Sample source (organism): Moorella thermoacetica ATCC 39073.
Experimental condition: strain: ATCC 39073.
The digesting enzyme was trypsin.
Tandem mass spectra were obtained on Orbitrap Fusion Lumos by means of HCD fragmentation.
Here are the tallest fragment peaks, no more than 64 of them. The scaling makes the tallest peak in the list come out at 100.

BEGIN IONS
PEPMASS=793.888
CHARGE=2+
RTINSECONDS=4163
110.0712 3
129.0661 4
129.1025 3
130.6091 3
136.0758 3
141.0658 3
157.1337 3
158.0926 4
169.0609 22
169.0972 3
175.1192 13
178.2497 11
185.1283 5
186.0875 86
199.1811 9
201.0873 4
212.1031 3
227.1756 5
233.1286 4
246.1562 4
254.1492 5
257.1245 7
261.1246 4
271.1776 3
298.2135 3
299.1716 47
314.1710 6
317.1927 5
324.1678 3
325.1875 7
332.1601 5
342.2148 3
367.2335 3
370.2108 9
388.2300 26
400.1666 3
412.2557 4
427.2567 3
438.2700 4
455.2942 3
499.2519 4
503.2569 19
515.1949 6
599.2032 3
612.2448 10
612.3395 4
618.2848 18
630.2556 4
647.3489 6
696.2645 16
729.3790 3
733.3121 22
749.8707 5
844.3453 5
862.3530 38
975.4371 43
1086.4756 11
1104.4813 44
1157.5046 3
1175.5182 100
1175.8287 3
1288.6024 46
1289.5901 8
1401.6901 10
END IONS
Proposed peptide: GQIIAELEDDDAAAR - 0.99
Modifications: none; Calculated mass: 1585.7584 Da; Share of listed intensity explained: 79%; Cleavages seen: 13 of 14; Observed mass: 1585.761 Da
Ions assigned: 1175.52: y11+; 186.09: b2+; 299.17: b3+; 1288.60: y12+; 1104.48: y10+; 975.44: y9+; 862.35: y8+; 388.23: y4+; 733.31: y7+; 169.06: b2-NH3+; 503.26: y5+; 618.28: y6+; 175.12: y1+; 1086.48: y10-H2O+; 1401.69: y13+; 199.18: int II-CO; 314.17: int IAE; 227.18: int II; 317.19: y3+; 185.13: int IA; 844.35: y8-H2O+; 201.09: int AE; 246.16: y2+; 158.09: a2+; 612.34: b6+; 412.26: b4+; 1157.50: y11-H2O+; 157.13: int IA-CO; 271.18: a3+; 298.21: int IIA; 427.26: int IIAE